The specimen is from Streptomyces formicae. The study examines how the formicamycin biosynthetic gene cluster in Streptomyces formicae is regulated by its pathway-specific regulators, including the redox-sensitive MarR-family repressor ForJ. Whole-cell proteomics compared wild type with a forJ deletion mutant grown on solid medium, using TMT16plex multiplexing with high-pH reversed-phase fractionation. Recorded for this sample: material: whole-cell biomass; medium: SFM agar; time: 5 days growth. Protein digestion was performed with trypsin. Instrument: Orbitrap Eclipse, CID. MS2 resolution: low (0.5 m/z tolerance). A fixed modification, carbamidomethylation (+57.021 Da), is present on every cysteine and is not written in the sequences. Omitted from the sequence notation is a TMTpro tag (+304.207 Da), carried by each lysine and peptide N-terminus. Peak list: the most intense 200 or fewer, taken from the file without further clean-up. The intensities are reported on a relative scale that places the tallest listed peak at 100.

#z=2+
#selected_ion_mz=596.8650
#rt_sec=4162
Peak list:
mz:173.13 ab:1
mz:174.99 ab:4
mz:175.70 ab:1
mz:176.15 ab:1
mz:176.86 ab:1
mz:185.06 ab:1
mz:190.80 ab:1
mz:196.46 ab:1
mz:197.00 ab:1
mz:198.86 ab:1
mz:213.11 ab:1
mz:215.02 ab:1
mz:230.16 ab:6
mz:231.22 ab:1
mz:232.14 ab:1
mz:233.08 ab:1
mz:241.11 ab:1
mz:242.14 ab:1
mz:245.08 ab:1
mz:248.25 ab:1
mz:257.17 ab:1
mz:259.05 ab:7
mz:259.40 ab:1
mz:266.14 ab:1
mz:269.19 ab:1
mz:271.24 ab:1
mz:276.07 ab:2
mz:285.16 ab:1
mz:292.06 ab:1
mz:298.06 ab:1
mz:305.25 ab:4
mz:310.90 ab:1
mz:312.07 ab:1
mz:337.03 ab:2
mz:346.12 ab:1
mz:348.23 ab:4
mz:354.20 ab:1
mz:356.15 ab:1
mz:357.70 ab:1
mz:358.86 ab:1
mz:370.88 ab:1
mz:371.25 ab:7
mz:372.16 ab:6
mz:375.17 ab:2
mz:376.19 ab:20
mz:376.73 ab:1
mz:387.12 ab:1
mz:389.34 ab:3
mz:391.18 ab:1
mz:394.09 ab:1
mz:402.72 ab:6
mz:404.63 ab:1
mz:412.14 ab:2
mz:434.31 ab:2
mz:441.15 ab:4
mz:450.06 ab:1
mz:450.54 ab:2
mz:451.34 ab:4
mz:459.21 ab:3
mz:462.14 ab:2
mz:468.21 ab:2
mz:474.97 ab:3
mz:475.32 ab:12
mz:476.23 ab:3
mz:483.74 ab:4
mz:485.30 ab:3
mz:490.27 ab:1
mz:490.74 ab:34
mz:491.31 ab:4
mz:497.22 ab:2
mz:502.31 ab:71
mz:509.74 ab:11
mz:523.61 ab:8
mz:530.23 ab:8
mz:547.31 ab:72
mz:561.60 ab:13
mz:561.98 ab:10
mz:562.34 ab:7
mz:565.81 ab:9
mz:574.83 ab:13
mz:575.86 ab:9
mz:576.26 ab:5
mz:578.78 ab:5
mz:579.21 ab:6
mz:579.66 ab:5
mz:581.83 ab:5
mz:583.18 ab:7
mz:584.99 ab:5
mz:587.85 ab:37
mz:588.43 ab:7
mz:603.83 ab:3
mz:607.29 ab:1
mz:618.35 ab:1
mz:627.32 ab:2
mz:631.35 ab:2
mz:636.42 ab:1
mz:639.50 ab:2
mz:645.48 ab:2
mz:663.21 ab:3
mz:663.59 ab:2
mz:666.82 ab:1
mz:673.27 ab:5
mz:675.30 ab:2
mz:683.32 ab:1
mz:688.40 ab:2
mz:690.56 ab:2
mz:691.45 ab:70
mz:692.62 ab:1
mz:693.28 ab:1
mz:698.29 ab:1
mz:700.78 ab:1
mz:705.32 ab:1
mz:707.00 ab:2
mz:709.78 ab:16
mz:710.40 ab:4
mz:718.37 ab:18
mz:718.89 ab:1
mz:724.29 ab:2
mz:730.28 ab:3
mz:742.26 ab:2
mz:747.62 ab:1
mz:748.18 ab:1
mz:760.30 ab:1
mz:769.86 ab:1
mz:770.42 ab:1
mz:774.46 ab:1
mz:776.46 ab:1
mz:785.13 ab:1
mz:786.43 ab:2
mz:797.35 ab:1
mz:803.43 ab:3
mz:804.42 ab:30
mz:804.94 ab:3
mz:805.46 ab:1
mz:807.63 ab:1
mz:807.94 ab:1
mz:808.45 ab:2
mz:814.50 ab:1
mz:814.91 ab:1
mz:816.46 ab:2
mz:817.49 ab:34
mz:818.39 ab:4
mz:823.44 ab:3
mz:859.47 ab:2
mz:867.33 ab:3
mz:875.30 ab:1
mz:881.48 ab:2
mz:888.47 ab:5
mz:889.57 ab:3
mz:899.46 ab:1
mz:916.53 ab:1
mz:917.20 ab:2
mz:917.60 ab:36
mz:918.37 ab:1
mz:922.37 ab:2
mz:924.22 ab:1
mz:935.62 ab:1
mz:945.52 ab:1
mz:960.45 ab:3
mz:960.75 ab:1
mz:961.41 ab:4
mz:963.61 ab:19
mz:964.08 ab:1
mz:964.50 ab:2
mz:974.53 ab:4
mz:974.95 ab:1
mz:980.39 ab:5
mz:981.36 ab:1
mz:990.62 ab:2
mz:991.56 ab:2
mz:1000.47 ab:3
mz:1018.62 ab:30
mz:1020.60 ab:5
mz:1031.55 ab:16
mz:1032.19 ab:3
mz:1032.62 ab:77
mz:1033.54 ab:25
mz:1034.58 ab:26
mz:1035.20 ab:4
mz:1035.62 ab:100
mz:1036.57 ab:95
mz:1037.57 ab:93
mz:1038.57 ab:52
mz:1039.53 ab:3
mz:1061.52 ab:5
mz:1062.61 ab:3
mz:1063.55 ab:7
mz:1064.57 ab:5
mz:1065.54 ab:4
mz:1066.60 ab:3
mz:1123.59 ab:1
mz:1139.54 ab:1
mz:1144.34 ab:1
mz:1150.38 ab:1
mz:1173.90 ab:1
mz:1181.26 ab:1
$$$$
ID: AVSELLTR
Confidence in the match: confident, 99%
Chemical formula: C46[13C]7H94N12[15N]2O16; Share of listed intensity explained: 27%; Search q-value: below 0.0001; Protein: NACHT domain-containing protein (KY5_5714c, A0A291QGJ9); Position in protein: 162-169; Species: Streptomyces formicae; Order not fixed by the main ion series: none
Assignments: 348.23 a1, 371.25 y3-H2O, 376.19 b1, 389.34 y3, 475.32 b2, 476.23 b2 13C, 485.30 y4-NH3, 502.31 y4, 562.34 b3, 587.85 parent-H2O++, 691.45 b4, 692.62 b4 13C, 718.37 y6, 804.42 b5, 817.49 y7, 818.39 y7 13C, 917.60 b6, 1018.62 b7